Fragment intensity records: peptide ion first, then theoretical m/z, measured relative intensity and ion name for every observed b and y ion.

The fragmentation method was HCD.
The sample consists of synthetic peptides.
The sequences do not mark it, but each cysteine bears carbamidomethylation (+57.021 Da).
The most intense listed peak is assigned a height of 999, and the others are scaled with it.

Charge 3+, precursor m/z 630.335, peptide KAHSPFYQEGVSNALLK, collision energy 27
147.113|151(y1)  187.144|7(y3(2+))  200.139|43(b2)  260.197|139(y2)  261.145|9(b5(2+))
334.679|114(b6(2+))  337.198|123(b3)  372.734|31(y7(2+))  373.281|63(y3)  416.211|417(b7(2+))
424.230|154(b4)  444.318|66(y4)  465.766|8(y9(2+))  480.240|666(b8(2+))  521.283|135(b5)
529.796|69(y10(2+))  544.762|507(b9(2+))  558.361|115(y5)  573.272|276(b10(2+))  611.327|44(y11(2+))
622.807|165(b11(2+))  645.393|761(y6)  666.323|39(b12(2+))  668.352|268(b6)  723.344|24(b13(2+))
733.388|102(y13(2+))  744.461|217(y7)  758.863|107(b14(2+))  776.904|56(y14(2+))  801.483|999(y8)
815.405|79(b15(2+))  831.415|256(b7)  845.433|22(y15(2+))  871.947|39(b16(2+))  930.525|659(y9)
959.473|115(b8)  1058.584|134(y10)  1088.516|30(b9)  1145.537|56(b10)  1221.647|28(y11)

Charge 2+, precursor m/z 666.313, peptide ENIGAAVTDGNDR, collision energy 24
175.119|59(y1)  244.093|579(b2)  290.146|23(y2)  357.177|207(b3)  388.680|7(y7(2+))
404.189|19(y3)  414.198|76(b4)  424.199|6(y8(2+))  459.717|11(y9(2+))  461.210|188(y4)
485.235|123(b5)  488.228|19(y10(2+))  544.770|208(y11(2+))  556.273|140(b6)  576.237|203(y5)
601.792|17(y12(2+))  655.341|104(b7)  677.285|999(y6)  756.389|17(b8)  776.353|681(y7)
847.390|808(y8)  871.416|12(b9)  918.428|247(y9)  975.449|857(y10)  1088.533|141(y11)
1157.507|7(b12)

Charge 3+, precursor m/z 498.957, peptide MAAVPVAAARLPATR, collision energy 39
175.119|178(y1)  203.085|455(b2)  274.122|422(b3)  276.167|11(y2)  347.204|4(y3)
373.190|4(b4)  392.743|6(y7(2+))  428.262|17(y8(2+))  444.257|97(y4)  463.780|111(y9(2+))
513.314|88(y10(2+))  557.341|71(y5)  561.841|999(y11(2+))  611.375|120(y12(2+))  646.893|260(y13(2+))
682.412|198(y14(2+))  713.442|3(y6)  784.479|4(y7)  855.516|4(y8)  926.553|19(y9)
1025.621|5(y10)  1122.674|15(y11)

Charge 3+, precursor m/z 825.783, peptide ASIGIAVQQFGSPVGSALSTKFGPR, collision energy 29
159.076|89(b2)  175.119|377(y1)  272.160|92(b3)  329.182|486(b4)  442.266|220(b5)
476.262|122(y4)  513.303|102(b6)  560.809|77(y11(2+))  604.357|52(y5)  658.870|270(y13(2+))
702.386|131(y14(2+))  730.896|417(y15(2+))  792.436|178(y7)  804.431|585(y16(2+))  868.460|388(y17(2+))
905.520|89(y8)  932.489|599(y18(2+))  982.023|508(y19(2+))  1017.542|999(y20(2+))  1074.078|266(b22(2+))
1074.084|266(y21(2+))  1102.589|320(b23(2+))  1102.595|320(y22(2+))  1120.611|252(y11)  1316.732|299(y13)

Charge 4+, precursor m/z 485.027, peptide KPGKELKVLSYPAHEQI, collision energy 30
132.102|334(y1)  226.155|140(b2)  270.661|19(b5(2+))  283.176|49(b3)  347.680|425(y6(2+))
360.897|55(b10(3+))  389.203|27(y3)  391.250|196(b7(2+))  411.271|40(b4)  415.252|34(b11(3+))
440.784|189(b8(2+))  497.326|319(b9(2+))  516.968|147(b14(3+))  526.262|125(y4)  540.314|54(b5)
540.842|999(b10(2+))  559.982|394(b15(3+))  602.668|606(b16(3+))  603.668|146(y16(3+))  622.374|607(b11(2+))
653.398|91(b6)  670.900|46(b12(2+))  694.352|799(y6)  706.419|206(b13(2+))  774.948|87(b14(2+))
781.493|68(b7)  839.470|194(b15(2+))  880.561|69(b8)  993.646|34(b9)

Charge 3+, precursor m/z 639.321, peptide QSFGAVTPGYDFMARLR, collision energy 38
175.119|386(y1)  216.098|157(b2)  288.203|103(y2)  363.166|34(b3)  397.229|473(y6(2+))
515.341|26(y4)  564.785|122(y9(2+))  613.311|999(y10(2+))  663.835|365(y11(2+))  713.369|257(y12(2+))
748.888|80(y13(2+))  777.398|337(y14(2+))  793.450|225(y6)  850.932|155(y15(2+))  894.448|72(y16(2+))
908.477|41(y7)  1128.562|32(y9)  1225.615|150(y10)

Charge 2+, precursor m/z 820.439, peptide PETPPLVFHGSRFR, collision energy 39
175.119|249(y1)  227.103|853(b2)  322.187|120(y2)  328.150|272(b3)  425.203|30(b4)
453.738|44(y7(2+))  478.288|21(y3)  503.272|53(y8(2+))  559.815|40(y9(2+))  565.320|41(y4)
608.341|406(y10(2+))  622.342|141(y5)  635.340|31(b6)  656.867|999(y11(2+))  707.391|235(y12(2+))
734.408|32(b7)  759.401|151(y6)  771.912|48(y13(2+))  906.469|215(y7)  1005.538|131(y8)
1118.622|61(y9)  1215.675|231(y10)  1312.727|157(y11)  1413.775|26(y12)